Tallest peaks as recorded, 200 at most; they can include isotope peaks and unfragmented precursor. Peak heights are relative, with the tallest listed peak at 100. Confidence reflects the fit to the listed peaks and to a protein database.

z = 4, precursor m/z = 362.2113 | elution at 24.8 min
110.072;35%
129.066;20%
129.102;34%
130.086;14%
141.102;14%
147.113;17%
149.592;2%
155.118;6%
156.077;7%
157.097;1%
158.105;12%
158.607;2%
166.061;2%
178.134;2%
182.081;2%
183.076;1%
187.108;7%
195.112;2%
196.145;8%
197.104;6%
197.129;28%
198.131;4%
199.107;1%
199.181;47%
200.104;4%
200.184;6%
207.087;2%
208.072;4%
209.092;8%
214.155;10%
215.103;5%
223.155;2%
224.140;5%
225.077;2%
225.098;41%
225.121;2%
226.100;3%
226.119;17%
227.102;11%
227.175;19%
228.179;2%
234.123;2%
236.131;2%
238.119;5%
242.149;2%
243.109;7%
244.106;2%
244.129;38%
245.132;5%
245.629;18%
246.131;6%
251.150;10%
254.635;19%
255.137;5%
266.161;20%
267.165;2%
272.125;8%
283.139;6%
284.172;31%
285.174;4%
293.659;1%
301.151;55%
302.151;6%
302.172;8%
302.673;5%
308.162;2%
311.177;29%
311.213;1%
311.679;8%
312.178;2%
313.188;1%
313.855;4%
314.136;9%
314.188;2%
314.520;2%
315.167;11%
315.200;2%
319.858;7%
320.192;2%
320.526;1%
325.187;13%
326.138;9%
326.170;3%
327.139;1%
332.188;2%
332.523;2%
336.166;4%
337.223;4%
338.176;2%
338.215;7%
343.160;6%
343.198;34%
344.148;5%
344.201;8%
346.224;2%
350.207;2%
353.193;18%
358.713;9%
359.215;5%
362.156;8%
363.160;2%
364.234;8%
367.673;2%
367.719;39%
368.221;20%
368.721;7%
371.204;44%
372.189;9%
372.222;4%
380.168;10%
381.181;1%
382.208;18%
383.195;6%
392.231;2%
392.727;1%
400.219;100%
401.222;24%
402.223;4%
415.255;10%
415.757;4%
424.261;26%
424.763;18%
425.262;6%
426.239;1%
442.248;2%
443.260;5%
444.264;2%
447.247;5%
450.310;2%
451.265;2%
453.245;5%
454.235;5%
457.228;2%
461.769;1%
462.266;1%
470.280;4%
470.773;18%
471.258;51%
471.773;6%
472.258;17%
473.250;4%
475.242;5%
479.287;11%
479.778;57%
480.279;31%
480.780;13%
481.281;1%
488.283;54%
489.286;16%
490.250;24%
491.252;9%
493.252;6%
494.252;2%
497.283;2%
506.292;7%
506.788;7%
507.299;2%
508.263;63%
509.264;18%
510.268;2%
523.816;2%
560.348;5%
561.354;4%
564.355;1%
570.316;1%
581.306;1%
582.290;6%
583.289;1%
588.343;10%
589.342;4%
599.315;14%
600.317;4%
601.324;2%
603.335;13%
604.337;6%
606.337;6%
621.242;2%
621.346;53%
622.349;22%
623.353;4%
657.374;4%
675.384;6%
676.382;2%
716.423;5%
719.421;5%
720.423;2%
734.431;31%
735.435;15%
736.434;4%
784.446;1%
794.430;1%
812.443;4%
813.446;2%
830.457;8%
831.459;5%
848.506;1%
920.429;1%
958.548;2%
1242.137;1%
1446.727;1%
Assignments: H immonium = 110.07; int(GA) = 129.07; y1-H2O = 129.10; y1-NH3 = 130.09; y1 = 147.11; int(VG) = 157.10; int(DV-CO) = 187.11; int(HS-CO) = 197.10; int(IL-CO) = 199.18; int(AQ) = 200.10; int(IL-CO) isotope = 200.18; int(HS-H2O) = 207.09; int(QI-CO) = 214.16; int(DV) = 215.10; int(LH-CO) = 223.16; int(HS) = 225.10; int(HS) isotope = 226.10; b2-H2O = 226.12; b2-NH3 = 227.10; int(IL) = 227.18; int(IL) isotope = 228.18; b5++ = 236.13; int(QI) = 242.15; b2 = 244.13; b2 isotope = 245.13; y4-H2O++ = 245.63; y4-H2O++ isotope = 246.13; int(LH) = 251.15; y4++ = 254.64; y4++ isotope = 255.14; y2-H2O = 266.16; y2-H2O isotope = 267.17; int(DVG) = 272.13; y2 = 284.17; y2 isotope = 285.17; y5-H2O++ = 302.17; y5-H2O++ isotope = 302.67; y5++ = 311.18; y5++ isotope = 311.68; y5++ 2nd isotope = 312.18; int(AQI) = 313.19; a3 = 315.20; b3-H2O = 325.19; b3-NH3 = 326.17; int(DVGA) = 343.16; b3 = 343.20; int(HSH-H2O) = 344.15; b3 isotope = 344.20; y3-H2O = 353.19; y6-H2O++ = 358.71; y6-H2O++ isotope = 359.22; int(HSH) = 362.16; int(HSH) isotope = 363.16; int(LLH) = 364.23; y6++ = 367.72; y6++ isotope = 368.22; y6++ 2nd isotope = 368.72; y3 = 371.20; a4 = 372.22; b4-H2O = 382.21; b4-NH3 = 383.20; b4 = 400.22; b4 isotope = 401.22; b4 2nd isotope = 402.22; y7-H2O++ = 415.26; y7-H2O++ isotope = 415.76; y7++ = 424.26; y7++ isotope = 424.76; y7++ 2nd isotope = 425.26; a5 = 443.26; a5 isotope = 444.26; int(LLHS) = 451.27; b5-H2O = 453.25; b5 = 471.26; b5 isotope = 472.26; int(LHSH) = 475.24; y8-H2O++ = 479.29; y8-NH3++ = 479.78; y8-NH3++ isotope = 480.28; y8-NH3++ 2nd isotope = 480.78; y8-NH3++ 3rd isotope = 481.28; y4-H2O = 490.25; y4-H2O isotope = 491.25; y4 = 508.26; y4 isotope = 509.26; y4 2nd isotope = 510.27; b6-H2O = 581.31; b6-NH3 = 582.29; b6-NH3 isotope = 583.29; b6 = 599.32; b6 isotope = 600.32; b6 2nd isotope = 601.32; y5-H2O = 603.34; y5-H2O isotope = 604.34; y5 = 621.35; y5 isotope = 622.35; y5 2nd isotope = 623.35; y6-H2O = 716.42; y6 = 734.43; y6 isotope = 735.44; y6 2nd isotope = 736.43; y8-NH3 = 958.55
Potential peptides:
* KDVGAQILLHSHK - 99%
Theoretical neutral mass: 1444.8150 Da | Error: +0.7 ppm | Matched intensity: 74% | Protein match: Cytosolic non-specific dipeptidase (CNDP2, Q96KP4) | Location: 289-301

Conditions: The sample material stems from Homo sapiens. Fragmentation by HCD.